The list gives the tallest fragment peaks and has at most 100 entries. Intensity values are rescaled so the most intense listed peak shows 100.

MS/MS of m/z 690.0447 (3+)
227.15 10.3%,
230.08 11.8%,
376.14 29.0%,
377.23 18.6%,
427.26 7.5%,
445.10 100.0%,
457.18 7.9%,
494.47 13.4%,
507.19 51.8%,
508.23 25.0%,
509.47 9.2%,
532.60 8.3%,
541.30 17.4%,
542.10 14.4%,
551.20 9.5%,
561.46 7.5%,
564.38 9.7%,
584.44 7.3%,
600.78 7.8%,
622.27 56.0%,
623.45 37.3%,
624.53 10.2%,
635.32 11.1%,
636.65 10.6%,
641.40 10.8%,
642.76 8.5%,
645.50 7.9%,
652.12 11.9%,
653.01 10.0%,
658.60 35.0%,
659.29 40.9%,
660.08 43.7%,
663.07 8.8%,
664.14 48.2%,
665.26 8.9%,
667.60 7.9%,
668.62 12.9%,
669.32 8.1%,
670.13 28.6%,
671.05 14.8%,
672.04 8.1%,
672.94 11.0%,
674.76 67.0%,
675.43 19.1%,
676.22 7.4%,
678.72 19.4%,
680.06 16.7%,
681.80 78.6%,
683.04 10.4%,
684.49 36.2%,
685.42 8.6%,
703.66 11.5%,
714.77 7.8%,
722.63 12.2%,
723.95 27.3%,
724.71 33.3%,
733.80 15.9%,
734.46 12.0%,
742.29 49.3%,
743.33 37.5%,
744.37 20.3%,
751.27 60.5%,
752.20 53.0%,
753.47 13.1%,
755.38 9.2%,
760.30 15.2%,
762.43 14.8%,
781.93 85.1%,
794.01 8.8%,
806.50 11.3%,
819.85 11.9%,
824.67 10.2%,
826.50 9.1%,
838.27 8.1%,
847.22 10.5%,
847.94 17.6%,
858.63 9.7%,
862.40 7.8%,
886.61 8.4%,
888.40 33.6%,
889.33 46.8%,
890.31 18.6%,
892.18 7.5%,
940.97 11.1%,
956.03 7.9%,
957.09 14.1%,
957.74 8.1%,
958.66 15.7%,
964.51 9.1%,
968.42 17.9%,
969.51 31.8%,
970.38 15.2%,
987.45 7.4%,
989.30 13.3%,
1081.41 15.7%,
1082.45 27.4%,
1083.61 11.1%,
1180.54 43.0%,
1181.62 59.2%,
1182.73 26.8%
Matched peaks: 376.14: y1 +K(tmt), 507.19: y2 +M, 622.27: y3 +D, 751.27: y4 +E, 888.40: y5 +H, 987.45: y6 +V, 551.20: y7(2+) +I, 664.14: y9(2+) +PE, 584.44: b4, 742.29: b6 +SA, 968.42: b8 +PE, 1081.41: b9 +I, 541.30: b9(2+), 1180.54: b10 +V, 659.29: b11(2+) +H, 723.95: b12(2+) +E, 714.77: b12-18(2+)
Ranked matches: {"(tmt)-GPLSSAPEIVHEDMK(tmt)": "near certain"}
Molecular formula: C85[13C]8H152N20[15N]2O28S; Precursor error: +2.2 ppm; Bond coverage: 9 of 14; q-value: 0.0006; Protein's organism: Mus musculus; Precursor neutral mass: 2067.112 Da; Order taken from the database: G1-S4, S5-A6, P7-E8

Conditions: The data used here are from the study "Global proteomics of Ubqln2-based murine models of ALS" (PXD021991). Species in the dataset: Homo sapiens and Mus musculus. The study asks how loss or mutation of the proteasome shuttle UBQLN2, linked to familial ALS/FTD, changes the proteome of mouse neural tissue. This dataset is one TMT10-plex of hippocampus from Ubqln2 knockout and wild-type littermate male mice. It was split into 12 high-pH reversed-phase fractions, each analysed by SPS-MS3. Recorded for this sample: material: hippocampus; tmt channels: Ubqln2 knockout and wild type littermates mixed; method: TMT10-plex SPS-MS3, Orbitrap Fusion; fraction: 2. Cleavage enzyme: trypsin. Which fragmentation method? CID. The fragment scans are low resolution (about ±0.5 m/z).